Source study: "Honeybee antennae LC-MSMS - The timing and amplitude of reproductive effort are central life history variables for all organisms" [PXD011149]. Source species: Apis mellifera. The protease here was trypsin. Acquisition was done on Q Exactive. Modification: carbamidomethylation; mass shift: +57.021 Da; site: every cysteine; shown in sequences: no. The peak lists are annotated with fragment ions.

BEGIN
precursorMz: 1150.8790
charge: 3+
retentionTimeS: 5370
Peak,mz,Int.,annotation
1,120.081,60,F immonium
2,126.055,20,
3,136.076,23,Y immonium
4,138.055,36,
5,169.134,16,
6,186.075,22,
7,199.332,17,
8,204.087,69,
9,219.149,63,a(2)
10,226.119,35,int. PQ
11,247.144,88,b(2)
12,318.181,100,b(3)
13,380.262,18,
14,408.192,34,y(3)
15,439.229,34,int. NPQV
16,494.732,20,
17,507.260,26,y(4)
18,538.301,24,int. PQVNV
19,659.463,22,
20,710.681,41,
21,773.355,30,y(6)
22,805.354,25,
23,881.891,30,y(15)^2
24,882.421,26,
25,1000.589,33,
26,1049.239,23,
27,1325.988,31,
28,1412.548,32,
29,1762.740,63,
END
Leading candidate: VFALENPQVNVLNYSPGPVETDMYHEVCTK [about even]
Measured neutral mass: 3449.615 Da